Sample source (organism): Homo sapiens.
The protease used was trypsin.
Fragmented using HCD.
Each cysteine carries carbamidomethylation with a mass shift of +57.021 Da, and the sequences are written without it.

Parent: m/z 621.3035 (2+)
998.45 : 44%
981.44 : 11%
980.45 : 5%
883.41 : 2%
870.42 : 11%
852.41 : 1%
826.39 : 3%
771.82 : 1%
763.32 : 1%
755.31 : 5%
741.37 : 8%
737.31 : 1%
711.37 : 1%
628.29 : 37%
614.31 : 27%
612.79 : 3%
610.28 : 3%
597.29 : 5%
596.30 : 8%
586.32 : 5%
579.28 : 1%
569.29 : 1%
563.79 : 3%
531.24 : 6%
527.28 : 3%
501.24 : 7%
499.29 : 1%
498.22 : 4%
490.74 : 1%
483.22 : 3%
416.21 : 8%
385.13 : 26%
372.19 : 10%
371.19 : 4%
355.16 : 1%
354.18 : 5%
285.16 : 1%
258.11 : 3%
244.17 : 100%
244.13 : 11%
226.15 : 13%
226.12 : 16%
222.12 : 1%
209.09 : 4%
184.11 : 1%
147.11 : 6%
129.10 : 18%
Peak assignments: {"244.17": "y2+", "998.45": "b9+", "628.29": "y6+", "614.31": "b5+", "385.13": "int. PN[Deamidated]GD", "129.10": "y1-H2O+", "226.12": "b2-H2O+", "226.15": "y2-H2O+", "981.44": "y9-NH3+", "870.42": "y8+", "244.13": "b2+", "372.19": "b3+", "416.21": "y4+", "596.30": "b5-H2O+", "741.37": "y7+", "501.24": "b4+", "531.24": "y5+", "147.11": "y1+", "597.29": "b5-NH3+", "586.32": "a5+", "354.18": "b3-H2O+", "371.19": "y7++", "612.79": "precursor-NH3++", "563.79": "y10++", "826.39": "b7+", "610.28": "y6-H2O+", "258.11": "int. QE", "483.22": "b4-H2O+", "883.41": "b8+", "852.41": "y8-H2O+", "490.74": "y9-H2O++", "711.37": "b6+", "355.16": "b3-NH3+", "499.29": "int. KQEL"}
Top hit: DKQELPN[Deamidated]GDPK
Certainty: 0.99
Modified residues: deamidation on N7
Formula: C52H84N14O21
Calculated mass: 1240.5935 Da
Mass error: -0.9 ppm
Protein's organism: Homo sapiens